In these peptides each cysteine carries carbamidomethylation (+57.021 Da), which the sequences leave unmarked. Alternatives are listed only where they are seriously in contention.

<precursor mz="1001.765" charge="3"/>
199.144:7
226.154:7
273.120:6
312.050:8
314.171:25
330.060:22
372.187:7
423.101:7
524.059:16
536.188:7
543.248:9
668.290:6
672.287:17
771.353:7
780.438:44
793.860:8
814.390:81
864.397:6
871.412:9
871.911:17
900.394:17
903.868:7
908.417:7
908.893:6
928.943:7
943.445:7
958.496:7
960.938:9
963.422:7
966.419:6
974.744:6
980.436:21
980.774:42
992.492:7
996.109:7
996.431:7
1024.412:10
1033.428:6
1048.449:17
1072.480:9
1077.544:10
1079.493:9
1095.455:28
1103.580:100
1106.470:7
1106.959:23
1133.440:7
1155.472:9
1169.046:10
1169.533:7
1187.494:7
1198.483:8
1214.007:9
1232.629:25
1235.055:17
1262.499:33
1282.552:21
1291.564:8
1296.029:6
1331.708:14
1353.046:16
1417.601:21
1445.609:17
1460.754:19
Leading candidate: DCM[+15.9949]LMSHLEEPKVTEDEEPPTEQDK
Assignment confidence: 90%
Calculated mass: 3002.2831 Da; Share of listed intensity explained: 39%; Protein: Importin-11 (IPO11, Q9UI26); Residues: 893-917; Organism: Homo sapiens
Identified fragments:
y3-H2O: 372.187
b3: 423.101
b4: 536.188
internal PPTEQD: 668.290
b13^2: 793.860
y7: 814.390
y15^2: 871.412
y15^2 isotope: 871.911
b15-NH3^2: 900.394
b15^2: 908.893
y8: 943.445
b16^2: 966.419
prec-CH4SO^3: 980.436
prec-CH4SO^3 isotope: 980.774
prec-NH3^3: 996.109
y9: 1072.480
b18^2: 1095.455
b9: 1133.440
y20^2: 1169.046
y10: 1187.494
b10-CH4SO: 1198.483
b10: 1262.499
y12: 1417.601

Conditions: Material from Homo sapiens was analysed. Experimental condition: material: cell lysate tryptic digest; method: 1D RP UHPLC-MS/MS, 360 min gradient. Protease for the digest: trypsin. Fragmentation = HCD.